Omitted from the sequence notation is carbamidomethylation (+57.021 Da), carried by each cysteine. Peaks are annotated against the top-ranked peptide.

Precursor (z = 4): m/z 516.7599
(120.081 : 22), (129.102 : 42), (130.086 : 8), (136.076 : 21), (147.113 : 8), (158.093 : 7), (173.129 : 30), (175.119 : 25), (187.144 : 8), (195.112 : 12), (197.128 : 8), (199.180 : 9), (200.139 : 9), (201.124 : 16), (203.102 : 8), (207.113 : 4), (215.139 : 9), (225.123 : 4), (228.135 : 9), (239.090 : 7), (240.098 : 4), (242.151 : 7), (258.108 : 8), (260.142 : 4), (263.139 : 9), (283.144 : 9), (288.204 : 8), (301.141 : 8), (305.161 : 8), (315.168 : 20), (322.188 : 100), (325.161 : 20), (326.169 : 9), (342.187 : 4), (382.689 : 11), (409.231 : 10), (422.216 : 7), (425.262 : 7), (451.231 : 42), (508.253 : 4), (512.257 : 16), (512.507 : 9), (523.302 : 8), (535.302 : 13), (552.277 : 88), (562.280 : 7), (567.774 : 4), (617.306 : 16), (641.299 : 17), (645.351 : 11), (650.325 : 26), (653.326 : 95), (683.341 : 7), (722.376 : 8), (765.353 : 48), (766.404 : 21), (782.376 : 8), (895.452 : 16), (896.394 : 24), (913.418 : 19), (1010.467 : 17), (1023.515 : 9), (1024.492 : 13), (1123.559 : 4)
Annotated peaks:
  175.119 y1
  322.188 y2
  451.231 y3
  552.277 y4
  653.326 y5
  766.404 y6
  895.452 y7
  1023.515 y8
  512.257 y8++
  342.187 b3
  782.376 b7
  913.418 b8
  305.161 y2-NH3
  325.161 b3-NH3
  422.216 b4-NH3
  535.302 b5-NH3
  650.325 b6-NH3
  765.353 b7-NH3
  382.689 b7-H2O++
  896.394 b8-NH3
  1024.492 b9-NH3
  641.299 b11-NH3++
  158.093 a2
  512.507 prec-NH3++++
  187.144 internal LT-CO
  197.128 internal LT-H2O
  203.102 internal TT
  215.139 internal LT
  240.098 internal QE-H2O
  258.108 internal QE
  260.142 internal MK
  326.169 internal PLN[Deamidated]
  120.081 F immonium
Plausible peptides:
  QGRPLN[Deamidated]DMKQELTTEFR 99%
PTMs: deamidation on N6; Molecular formula: C87H142N26O30S; Error: -0.0 ppm; Protein: Interferon epsilon (IFNE, Q86WN2); Taxon: Homo sapiens; Measured neutral mass: 2063.010 Da; Residues whose order the peaks leave open: Q1-R3, P4-D7

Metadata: Material from Homo sapiens was analysed. The peptides come from proteins digested with trypsin. Fragment ions were generated by HCD.